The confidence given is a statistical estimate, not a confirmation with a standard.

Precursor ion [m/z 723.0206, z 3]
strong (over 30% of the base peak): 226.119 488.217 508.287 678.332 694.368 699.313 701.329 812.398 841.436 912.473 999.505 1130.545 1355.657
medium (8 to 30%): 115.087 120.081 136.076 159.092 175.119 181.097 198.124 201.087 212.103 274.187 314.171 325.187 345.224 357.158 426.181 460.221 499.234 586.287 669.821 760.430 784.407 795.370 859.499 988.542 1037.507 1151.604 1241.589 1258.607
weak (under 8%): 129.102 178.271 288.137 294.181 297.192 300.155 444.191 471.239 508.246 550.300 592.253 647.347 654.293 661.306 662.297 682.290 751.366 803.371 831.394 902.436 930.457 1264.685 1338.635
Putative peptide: GEIM(+57.02)PNIPQMSAFWYAVR (70%); anything else (30%)
Matched peaks:
* 175.119 = y1
* 274.187 = y2
* 345.224 = y3
* 508.287 = y4
* 694.368 = y5
* 841.436 = y6
* 912.473 = y7
* 999.505 = y8
* 1130.545 = y9
* 1258.607 = y10
* 1355.657 = y11
* 678.332 = y11²⁺
* 300.155 = b3
* 488.217 = b4
* 699.313 = b6
* 812.398 = b7
* 1037.507 = b9
* 1241.589 = y10-NH3
* 1338.635 = y11-NH3
* 669.821 = y11-NH3²⁺
* 682.290 = b6-NH3
* 795.370 = b7-NH3
* 460.221 = a4
* 784.407 = a7
* 198.124 = internal PQ-CO
* 212.103 = internal PN
* 226.119 = internal PQ
* 325.187 = internal PNI
* 357.158 = internal PQM
* 444.191 = internal PQMS
* 550.300 = internal PNIPQ
* 662.297 = internal PQMSAF
* 120.081 = F immonium
* 136.076 = Y immonium
* 159.092 = W immonium

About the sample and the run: The analysed material came from Homo sapiens. Conditions of this sample: material: recombinant DNMT3A1 (1-427) in complex with H3Kc36me2 nucleosomes; treatment: EDC/sulfo-NHS cross-linking; extract: gel bands above DNMT3A1 1-427, tryptic digest. Proteolysis was carried out with trypsin. The measurements were made on Orbitrap Fusion Lumos.